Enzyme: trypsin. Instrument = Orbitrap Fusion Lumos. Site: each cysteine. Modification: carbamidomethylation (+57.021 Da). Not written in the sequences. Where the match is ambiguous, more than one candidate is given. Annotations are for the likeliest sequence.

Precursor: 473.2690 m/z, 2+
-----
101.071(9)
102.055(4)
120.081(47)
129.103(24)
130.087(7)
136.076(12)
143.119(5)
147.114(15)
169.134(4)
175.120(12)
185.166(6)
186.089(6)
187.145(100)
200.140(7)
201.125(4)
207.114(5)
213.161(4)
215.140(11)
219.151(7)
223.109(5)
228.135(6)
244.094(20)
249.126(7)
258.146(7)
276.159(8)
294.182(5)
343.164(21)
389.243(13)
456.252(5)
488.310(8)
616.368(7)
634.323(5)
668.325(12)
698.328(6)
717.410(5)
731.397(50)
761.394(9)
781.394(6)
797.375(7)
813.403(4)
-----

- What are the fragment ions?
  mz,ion
147.114,y1 +K
276.159,y2 +E
389.243,y3 +L
488.310,y4 +V
616.368,y5 +Q
731.397,y6 +D
215.140,b2 +TI
129.103,y1-H2O
130.087,y1-NH3
258.146,y2-H2O
187.145,a2
185.166,int. VL-CO
200.140,int. QV-CO
213.161,int. VL
228.135,int. QV
244.094,int. DQ
343.164,int. DQV
101.071,imm. Q
102.055,imm. E

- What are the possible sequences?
  TIDQVLEK
Chance of being right: 99%

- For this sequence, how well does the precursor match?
  Calculated m/z: 473.2662; error: +5.9 ppm.

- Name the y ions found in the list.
  y1, y2, y3, y4, y5 and y6.

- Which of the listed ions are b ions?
  b2.